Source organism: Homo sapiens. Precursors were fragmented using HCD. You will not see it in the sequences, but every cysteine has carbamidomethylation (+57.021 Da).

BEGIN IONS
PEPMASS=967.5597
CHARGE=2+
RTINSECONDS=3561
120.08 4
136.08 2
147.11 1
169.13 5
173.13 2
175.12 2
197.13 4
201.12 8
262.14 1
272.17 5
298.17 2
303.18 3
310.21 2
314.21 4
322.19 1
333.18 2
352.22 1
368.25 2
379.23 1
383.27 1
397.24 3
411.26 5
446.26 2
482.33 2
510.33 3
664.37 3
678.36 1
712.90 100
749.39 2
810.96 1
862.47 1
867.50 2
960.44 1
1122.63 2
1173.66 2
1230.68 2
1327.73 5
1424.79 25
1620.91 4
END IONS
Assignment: SLLPVPPGPTLLAFVEQR - almost certain, 99%
Modifications: none
Molecular formula: C91H148N22O24
Theoretical neutral mass: 1933.1037 Da
Precursor mass error: +0.6 ppm
Intensity explained: 88%
Protein match: Sialidase-4 (NEU4, Q8WWR8)
Position in protein: 26-43
Taxon: Homo sapiens
Precursor neutral mass: 1933.105 Da
Assignments:
  175.12 y1
  303.18 y2
  678.36 y5
  749.39 y6
  862.47 y7
  1173.66 y10
  1230.68 y11
  1327.73 y12
  664.37 y12++
  1424.79 y13
  712.90 y13++
  1620.91 y15
  810.96 y15++
  867.50 y16++
  201.12 b2
  314.21 b3
  411.26 b4
  510.33 b5
  173.13 a2
  383.27 a4
  482.33 a5
  169.13 internal PV-CO
  197.13 internal PV
  310.21 internal LPV
  120.08 immonium F